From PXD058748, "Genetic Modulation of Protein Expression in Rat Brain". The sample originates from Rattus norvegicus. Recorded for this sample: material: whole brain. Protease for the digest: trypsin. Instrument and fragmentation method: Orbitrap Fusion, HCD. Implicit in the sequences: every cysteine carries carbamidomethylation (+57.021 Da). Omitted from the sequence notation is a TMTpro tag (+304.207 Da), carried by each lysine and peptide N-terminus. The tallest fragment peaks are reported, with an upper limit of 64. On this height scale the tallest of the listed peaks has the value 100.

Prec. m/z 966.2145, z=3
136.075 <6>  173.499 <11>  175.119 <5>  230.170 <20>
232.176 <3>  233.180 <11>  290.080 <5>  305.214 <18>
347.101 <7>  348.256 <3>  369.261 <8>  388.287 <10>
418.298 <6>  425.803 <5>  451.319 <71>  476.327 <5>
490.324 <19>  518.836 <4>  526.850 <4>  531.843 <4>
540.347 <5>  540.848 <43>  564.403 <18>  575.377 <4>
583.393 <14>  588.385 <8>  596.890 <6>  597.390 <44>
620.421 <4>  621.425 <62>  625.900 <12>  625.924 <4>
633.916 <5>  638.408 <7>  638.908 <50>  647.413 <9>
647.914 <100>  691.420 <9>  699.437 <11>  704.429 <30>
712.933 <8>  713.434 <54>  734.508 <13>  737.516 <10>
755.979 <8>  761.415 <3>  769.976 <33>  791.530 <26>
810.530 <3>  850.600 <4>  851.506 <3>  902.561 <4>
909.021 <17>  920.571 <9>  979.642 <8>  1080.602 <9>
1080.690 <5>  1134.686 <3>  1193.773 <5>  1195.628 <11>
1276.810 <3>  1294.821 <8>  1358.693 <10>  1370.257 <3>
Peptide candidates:
- KIETITMIYDCEGLGLK (confidence 0.99)
Chemical formula: C111[13C]21H221N23[15N]6O37S2 | Precursor mass error: -1.9 ppm | Bonds covered: 16 of 16 | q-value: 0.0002 | Organism: Rattus norvegicus | Stretches of unproven order: none
Identified fragments: 647.91 = b6++ | 451.32 = y1 | 621.43 = y3 | 713.43 = b7++ | 638.91 = b6-H2O++ | 597.39 = b5++ | 540.85 = b4++ | 769.98 = b8++ | 704.43 = b7-H2O++ | 791.53 = y5 | 490.32 = b3++ | 564.40 = y2 | 305.21 = tag ion | 909.02 = b10++ | 734.51 = y4 | 1195.63 = y8 | 737.52 = b1 | 1358.69 = y9 | 1080.60 = y7 | 920.57 = y6 | 369.26 = b1++ | 588.39 = b5-H2O++ | 979.64 = b3 | 1294.82 = b6 | 347.10 = int CEG | 136.08 = Y immonium | 1080.69 = b4 | 425.80 = b2++ | 290.08 = int CE | 1193.77 = b5 | 850.60 = b2 | 531.84 = b4-H2O++ | 902.56 = y6-H2O | 851.51 = b9++ | 1276.81 = b6-H2O